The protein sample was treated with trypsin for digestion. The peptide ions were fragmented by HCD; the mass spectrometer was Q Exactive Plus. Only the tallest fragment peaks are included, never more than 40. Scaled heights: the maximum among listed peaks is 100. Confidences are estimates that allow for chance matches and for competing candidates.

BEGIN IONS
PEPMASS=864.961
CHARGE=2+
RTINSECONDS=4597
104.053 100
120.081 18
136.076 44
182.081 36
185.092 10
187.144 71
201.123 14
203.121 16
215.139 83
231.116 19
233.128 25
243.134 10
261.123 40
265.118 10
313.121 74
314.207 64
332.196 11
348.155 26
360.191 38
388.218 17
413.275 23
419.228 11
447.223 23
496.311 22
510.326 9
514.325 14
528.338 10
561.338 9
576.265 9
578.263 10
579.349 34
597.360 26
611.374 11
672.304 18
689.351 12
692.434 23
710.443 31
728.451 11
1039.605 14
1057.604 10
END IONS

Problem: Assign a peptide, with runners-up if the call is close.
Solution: TIVVTTILESPYVMY, very strong, 99%

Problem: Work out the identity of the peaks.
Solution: {"imm. M": 104.05, "imm. Y": 136.08, "y1": 182.08, "int(SP)": 185.09, "a2": 187.14, "int(VT)": 201.12, "int(VM-CO)": 203.12, "b2": 215.14, "int(VM)": 231.12, "int(PY-CO)": 233.13, "int(LE)": 243.13, "int(PY)": 261.12, "y2": 313.12, "b3": 314.21, "int(SPY)": 348.16, "int(PYV)": 360.19, "b4": 413.28, "int(SPYV)": 447.22, "b5-H2O": 496.31, "b5": 514.33, "b6-H2O": 597.36, "y5": 672.30, "b7-H2O": 710.44, "b7": 728.45, "b10-H2O": 1039.61, "b10": 1057.60}

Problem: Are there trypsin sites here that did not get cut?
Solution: No, none.

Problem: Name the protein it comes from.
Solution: Glutamate receptor (GRIA3, A0A4X1W0Q9), residues 424 to 438; number of other genes with the same peptide: 12.

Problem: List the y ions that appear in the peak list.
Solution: y1, y2 and y5.

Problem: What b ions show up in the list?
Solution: b2, b3, b4, b5, b7 and b10.